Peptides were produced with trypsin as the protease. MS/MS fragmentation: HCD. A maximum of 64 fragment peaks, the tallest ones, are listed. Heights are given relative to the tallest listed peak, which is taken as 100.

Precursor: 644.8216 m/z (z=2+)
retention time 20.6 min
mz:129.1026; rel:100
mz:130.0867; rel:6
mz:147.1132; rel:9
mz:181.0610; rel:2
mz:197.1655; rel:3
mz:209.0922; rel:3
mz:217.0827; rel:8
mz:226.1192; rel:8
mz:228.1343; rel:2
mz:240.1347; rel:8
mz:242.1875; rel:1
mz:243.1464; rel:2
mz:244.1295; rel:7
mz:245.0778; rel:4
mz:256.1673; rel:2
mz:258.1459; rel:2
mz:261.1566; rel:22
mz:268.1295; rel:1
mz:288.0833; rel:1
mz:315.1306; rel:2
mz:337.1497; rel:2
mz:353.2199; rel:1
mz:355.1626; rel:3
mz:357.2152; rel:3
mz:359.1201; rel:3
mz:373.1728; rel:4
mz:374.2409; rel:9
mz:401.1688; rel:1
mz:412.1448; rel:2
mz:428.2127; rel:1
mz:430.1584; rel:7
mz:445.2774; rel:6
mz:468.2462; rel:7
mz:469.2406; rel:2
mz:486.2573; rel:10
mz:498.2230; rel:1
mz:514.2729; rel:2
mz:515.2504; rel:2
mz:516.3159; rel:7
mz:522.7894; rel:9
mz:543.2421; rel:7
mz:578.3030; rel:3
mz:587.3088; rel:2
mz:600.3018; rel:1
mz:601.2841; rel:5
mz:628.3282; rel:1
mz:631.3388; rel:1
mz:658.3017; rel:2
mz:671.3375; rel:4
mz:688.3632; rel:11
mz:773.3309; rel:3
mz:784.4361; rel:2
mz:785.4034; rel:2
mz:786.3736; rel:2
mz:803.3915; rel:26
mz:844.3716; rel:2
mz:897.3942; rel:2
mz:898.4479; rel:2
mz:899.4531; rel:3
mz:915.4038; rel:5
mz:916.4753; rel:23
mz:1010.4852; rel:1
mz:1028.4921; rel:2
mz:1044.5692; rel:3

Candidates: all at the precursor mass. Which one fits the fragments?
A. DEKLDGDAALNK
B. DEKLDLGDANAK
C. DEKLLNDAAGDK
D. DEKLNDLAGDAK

Candidate A. Totals of matched b and y ions: 21 for A, 11 for B, 10 for C and 11 for D.

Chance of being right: 99%
Annotated peaks: {"y1": 147.1132, "y2": 261.1566, "y3": 374.2409, "y4": 445.2774, "y5": 516.3159, "y6": 631.3388, "y7": 688.3632, "y8": 803.3915, "y9": 916.4753, "y10": 1044.5692, "y10++": 522.7894, "y11++": 587.3088, "b2": 245.0778, "b3": 373.1728, "b4": 486.2573, "b5": 601.2841, "b6": 658.3017, "b7": 773.3309, "b8": 844.3716, "b9": 915.4038, "b10": 1028.4921, "y1-H2O": 129.1026, "y1-NH3": 130.0867, "y2-H2O": 243.1464, "y2-NH3": 244.1295, "y3-NH3": 357.2152, "y7-NH3": 671.3375, "y9-NH3": 899.4531, "y10-NH3++": 514.2729, "y11-H2O++": 578.3030, "b3-H2O": 355.1626, "b4-H2O": 468.2462, "b9-H2O": 897.3942, "b10-H2O": 1010.4852, "a2": 217.0827, "internal-LN": 228.1343, "internal-EK-H2O": 240.1347, "internal-KL": 242.1875, "internal-AAL": 256.1673, "internal-EK": 258.1459, "internal-DGD": 288.0833, "internal-GDAA": 315.1306, "internal-DGDA": 359.1201, "internal-LDGD": 401.1688}